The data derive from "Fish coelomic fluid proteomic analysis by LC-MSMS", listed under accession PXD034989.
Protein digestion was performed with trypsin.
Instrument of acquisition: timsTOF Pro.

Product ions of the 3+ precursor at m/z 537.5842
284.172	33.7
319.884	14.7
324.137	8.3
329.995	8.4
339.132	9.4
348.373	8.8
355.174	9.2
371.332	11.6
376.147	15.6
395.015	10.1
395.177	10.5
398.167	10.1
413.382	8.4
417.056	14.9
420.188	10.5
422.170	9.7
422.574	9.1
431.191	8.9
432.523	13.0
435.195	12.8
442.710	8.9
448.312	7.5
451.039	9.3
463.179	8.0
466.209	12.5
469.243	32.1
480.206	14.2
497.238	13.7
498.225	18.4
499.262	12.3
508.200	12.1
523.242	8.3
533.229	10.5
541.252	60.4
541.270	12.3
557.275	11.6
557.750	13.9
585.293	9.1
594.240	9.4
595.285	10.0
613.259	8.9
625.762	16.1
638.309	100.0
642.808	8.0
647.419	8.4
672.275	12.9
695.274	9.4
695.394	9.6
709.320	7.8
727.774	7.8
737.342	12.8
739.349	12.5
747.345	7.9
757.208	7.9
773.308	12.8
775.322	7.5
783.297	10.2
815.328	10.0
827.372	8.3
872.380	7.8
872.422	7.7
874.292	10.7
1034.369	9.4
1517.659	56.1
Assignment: NPEGVPDYTPPC[+57.0215]HK, confident
Mods: carbamidomethylation on C12
Formula: C70H103N19O23S
Precursor error: +7.0 ppm
Bond coverage: 7 of 13
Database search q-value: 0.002
Neutral mass: 1609.731 Da
Residues the ladder does not order: N1-G4, P6-D7, P11-C12, H13-K14
Labelled peaks:
284.172	33.7 <y2>
319.884	14.7 <unknown>
324.137	8.3 <unknown>
329.995	8.4 <unknown>
339.132	9.4 <unknown>
348.373	8.8 <unknown>
355.174	9.2 <unknown>
371.332	11.6 <unknown>
376.147	15.6 <unknown>
395.015	10.1 <unknown>
395.177	10.5 <unknown>
398.167	10.1 <b4>
413.382	8.4 <unknown>
417.056	14.9 <unknown>
420.188	10.5 <unknown>
422.170	9.7 <unknown>
422.574	9.1 <unknown>
431.191	8.9 <unknown>
432.523	13.0 <unknown>
435.195	12.8 <unknown>
442.710	8.9 <y7-H2O(2+)>
448.312	7.5 <unknown>
451.039	9.3 <unknown>
463.179	8.0 <unknown>
466.209	12.5 <unknown>
469.243	32.1 <a5>
480.206	14.2 <b5-NH3>
497.238	13.7 <b5>
498.225	18.4 <unknown>
499.262	12.3 <unknown>
508.200	12.1 <unknown>
523.242	8.3 <y4-H2O>
533.229	10.5 <unknown>
541.252	60.4 <y4>
541.270	12.3 <unknown>
557.275	11.6 <unknown>
557.750	13.9 <y9(2+)>
585.293	9.1 <unknown>
594.240	9.4 <unknown>
595.285	10.0 <unknown>
613.259	8.9 <unknown>
625.762	16.1 <unknown>
638.309	100.0 <y5>
642.808	8.0 <unknown>
647.419	8.4 <unknown>
672.275	12.9 <unknown>
695.274	9.4 <unknown>
695.394	9.6 <unknown>
709.320	7.8 <b7>
727.774	7.8 <unknown>
737.342	12.8 <unknown>
739.349	12.5 <y6>
747.345	7.9 <unknown>
757.208	7.9 <unknown>
773.308	12.8 <unknown>
775.322	7.5 <unknown>
783.297	10.2 <unknown>
815.328	10.0 <unknown>
827.372	8.3 <unknown>
872.380	7.8 <b8>
872.422	7.7 <unknown>
874.292	10.7 <unknown>
1034.369	9.4 <unknown>
1517.659	56.1 <unknown>